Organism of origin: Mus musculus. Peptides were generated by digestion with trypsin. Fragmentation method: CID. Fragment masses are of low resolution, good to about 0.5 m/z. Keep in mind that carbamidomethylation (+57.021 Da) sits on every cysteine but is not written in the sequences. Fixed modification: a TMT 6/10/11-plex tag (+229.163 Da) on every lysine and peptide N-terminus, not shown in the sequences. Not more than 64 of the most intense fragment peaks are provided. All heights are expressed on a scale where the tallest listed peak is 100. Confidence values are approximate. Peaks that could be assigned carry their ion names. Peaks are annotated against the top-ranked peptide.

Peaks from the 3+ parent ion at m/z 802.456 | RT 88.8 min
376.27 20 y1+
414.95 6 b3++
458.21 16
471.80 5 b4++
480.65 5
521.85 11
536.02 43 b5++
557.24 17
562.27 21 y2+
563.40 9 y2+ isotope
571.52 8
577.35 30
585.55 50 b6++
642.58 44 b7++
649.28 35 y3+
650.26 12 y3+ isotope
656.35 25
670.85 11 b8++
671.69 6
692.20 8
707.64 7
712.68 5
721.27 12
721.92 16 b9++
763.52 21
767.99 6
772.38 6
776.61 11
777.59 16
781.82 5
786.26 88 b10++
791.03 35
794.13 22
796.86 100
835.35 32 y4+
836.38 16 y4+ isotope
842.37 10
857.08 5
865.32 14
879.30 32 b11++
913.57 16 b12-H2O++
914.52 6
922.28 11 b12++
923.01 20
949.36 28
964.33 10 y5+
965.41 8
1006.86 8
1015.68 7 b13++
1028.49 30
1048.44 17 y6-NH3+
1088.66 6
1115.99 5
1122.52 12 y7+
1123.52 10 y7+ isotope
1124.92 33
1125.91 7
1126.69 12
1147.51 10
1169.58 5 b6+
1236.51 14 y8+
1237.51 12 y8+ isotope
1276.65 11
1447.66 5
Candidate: KLQNQVNGTEWSWK, very high
Modified residues: only the fixed ones; Elemental formula: C101[13C]12H176N25[15N]3O29; Monoisotopic mass: 2404.3472 Da; Explained intensity: 48%; Bonds covered: 11 of 13; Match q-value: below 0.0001; Protein's organism: Mus musculus; Precursor neutral mass: 2404.346 Da; Order not fixed by the main ion series: K1-Q3